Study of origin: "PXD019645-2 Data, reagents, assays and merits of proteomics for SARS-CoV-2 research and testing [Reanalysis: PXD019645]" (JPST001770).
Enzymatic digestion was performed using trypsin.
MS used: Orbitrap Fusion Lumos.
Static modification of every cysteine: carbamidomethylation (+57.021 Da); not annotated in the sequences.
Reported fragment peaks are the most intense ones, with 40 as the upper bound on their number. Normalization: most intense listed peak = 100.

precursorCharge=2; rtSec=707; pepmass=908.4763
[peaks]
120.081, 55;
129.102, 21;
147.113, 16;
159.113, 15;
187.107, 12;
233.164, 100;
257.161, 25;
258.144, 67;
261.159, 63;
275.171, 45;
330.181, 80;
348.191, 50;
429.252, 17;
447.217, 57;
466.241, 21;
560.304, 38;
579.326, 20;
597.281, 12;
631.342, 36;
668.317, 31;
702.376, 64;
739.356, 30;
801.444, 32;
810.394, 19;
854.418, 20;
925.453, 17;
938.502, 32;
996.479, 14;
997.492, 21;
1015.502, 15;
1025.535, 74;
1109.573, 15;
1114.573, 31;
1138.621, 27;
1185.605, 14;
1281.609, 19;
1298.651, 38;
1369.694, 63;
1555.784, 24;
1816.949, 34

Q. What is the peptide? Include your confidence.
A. FISVACISHVAAIGDQK - 99%

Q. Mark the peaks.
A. Imm-F at 120.08; y1-H2O at 129.10; y1 at 147.11; internal-SV-CO at 159.11; internal-SV at 187.11; a2 at 233.16; y2-H2O at 257.16; y2-NH3 at 258.14; b2 at 261.16; y2 at 275.17; b3-H2O at 330.18; b3 at 348.19; b4-H2O at 429.25; y4 at 447.22; y5 at 560.30; y6 at 631.34; y7 at 702.38; y8 at 801.44; y9 at 938.50; b9-H2O at 997.49; b9 at 1015.50; y10 at 1025.54; b10 at 1114.57; y11 at 1138.62; b11 at 1185.61; y12 at 1298.65; y13 at 1369.69; y15 at 1555.78

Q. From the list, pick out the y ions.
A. y1, y2, y4, y5, y6, y7, y8, y9, y10, y11, y12, y13 and y15.

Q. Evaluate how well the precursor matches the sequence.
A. A theoretical m/z of 908.4747 puts the error at +1.7 ppm.

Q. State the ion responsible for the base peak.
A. Peak at m/z 233.164, assigned a2: the first 2 residues (FI), charge 1+, minus CO.

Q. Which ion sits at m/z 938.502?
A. For m/z 938.502, the assignment is y9: the last 9 residues (HVAAIGDQK), charge 1+.